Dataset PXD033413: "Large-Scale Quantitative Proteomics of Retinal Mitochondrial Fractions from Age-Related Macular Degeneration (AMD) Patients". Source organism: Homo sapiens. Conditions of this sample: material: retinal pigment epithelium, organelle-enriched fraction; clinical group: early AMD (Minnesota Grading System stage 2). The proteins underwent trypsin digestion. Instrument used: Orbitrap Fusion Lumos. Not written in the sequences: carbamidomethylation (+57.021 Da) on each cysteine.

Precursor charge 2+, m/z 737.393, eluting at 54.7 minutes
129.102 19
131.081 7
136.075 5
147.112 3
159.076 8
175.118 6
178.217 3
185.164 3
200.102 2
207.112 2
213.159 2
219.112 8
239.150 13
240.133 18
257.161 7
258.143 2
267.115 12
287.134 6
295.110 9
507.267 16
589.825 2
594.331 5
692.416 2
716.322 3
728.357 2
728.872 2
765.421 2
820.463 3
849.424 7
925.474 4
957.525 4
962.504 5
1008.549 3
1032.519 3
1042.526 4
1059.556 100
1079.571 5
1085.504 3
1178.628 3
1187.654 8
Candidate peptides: {"SAQKPLLNDGQFR": "99%"}
Elemental formula: C64H104N20O20
Monoisotopic mass: 1472.7736 Da
Source protein: Carnitine O-palmitoyltransferase 2, mitochondrial (CPT2, P23786)
Protein's organism: Homo sapiens
Peptide ends: one end was not made by the enzyme
Stretches of unproven order: S1-A2, L7-D9, G10-F12
Peak assignments: a2 = 131.081 | b2 = 159.076 | y1 = 175.118 | AQ internal = 200.102 | QK internal = 257.161 | b3 = 287.134 | y4 = 507.267 | y10(2+) = 594.331 | precursor-17(2+) = 728.872 | y7 = 849.424 | y8 = 962.504 | y9-17 = 1042.526 | y9 = 1059.556 | y10 = 1187.654